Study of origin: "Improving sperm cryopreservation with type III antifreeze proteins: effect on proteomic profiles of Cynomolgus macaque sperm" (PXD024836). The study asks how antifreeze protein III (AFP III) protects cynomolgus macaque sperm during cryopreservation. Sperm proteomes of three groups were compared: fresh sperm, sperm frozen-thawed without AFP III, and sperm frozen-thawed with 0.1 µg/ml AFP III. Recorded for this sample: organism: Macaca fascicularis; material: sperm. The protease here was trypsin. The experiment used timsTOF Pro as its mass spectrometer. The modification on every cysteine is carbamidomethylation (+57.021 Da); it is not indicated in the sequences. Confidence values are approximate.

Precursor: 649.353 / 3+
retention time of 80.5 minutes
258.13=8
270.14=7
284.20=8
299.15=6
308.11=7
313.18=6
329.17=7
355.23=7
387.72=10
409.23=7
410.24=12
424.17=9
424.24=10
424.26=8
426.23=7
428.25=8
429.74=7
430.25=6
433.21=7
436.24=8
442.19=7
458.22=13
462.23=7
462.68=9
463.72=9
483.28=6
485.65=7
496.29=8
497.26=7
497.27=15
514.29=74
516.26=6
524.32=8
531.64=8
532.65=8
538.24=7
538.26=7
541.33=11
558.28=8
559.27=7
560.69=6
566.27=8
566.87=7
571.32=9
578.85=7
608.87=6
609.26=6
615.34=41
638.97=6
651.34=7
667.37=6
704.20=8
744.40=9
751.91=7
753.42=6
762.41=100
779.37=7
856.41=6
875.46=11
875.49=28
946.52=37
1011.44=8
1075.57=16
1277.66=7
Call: SVAAVLAGTTEAIFTPLER (99%)
PTMs: none | Share of listed intensity explained: 50% | Bond coverage: 9 of 18 | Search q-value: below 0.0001 | Measured neutral mass: 1945.037 Da | Order not shown by the fragments: S1-V5, A7-G8, P16-R19
Peak assignments:
- 514.29: y4
- 615.34: y5
- 762.41: y6
- 875.49: y7
- 946.52: y8
- 1075.57: y9
- 1277.66: y11
- 428.25: b5
- 541.33: b6
- 496.29: y4-H2O
- 497.27: y4-NH3
- 744.40: y6-H2O
- 429.74: y7-NH3++
- 410.24: b5-H2O